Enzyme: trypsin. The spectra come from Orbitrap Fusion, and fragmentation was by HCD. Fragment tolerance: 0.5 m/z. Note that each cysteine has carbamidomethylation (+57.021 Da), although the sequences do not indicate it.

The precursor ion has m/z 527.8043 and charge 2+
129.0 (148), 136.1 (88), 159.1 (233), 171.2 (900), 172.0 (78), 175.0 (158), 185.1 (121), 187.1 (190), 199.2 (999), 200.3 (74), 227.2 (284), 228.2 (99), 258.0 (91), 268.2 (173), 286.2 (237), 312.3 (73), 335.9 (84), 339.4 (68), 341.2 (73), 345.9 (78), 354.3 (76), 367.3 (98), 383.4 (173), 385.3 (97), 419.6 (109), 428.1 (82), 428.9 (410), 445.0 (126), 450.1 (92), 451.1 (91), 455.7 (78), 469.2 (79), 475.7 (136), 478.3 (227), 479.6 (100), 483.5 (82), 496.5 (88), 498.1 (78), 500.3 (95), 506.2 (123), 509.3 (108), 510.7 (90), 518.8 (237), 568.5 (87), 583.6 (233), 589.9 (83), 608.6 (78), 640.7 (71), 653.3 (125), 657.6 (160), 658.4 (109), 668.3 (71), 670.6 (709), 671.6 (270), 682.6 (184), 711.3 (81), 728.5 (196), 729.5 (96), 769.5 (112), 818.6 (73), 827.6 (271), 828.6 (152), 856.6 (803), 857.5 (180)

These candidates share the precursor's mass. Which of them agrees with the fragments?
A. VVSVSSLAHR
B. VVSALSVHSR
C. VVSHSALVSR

It's A: VVSVSSLAHR. In terms of matched b and y ions, the counts are 14 for A, 9 for B and 9 for C.

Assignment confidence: 99%
Fragment ions:
| m/z | ion |
|---|---|
| 171.2 | a2 |
| 175.0 | y1 |
| 199.2 | b2 |
| 268.2 | b3-18 |
| 286.2 | b3 |
| 312.3 | y2 |
| 335.9 | y6(2+) |
| 367.3 | b4-18 |
| 383.4 | y3 |
| 385.3 | b4 |
| 428.9 | y8(2+) |
| 478.3 | y4-18 or y9(2+) |
| 496.5 | y4 |
| 518.8 | p-18(2+) |
| 583.6 | y5 |
| 670.6 | y6 |
| 671.6 | y6 iso1 |
| 769.5 | y7 |
| 856.6 | y8 |
| 857.5 | y8 iso1 |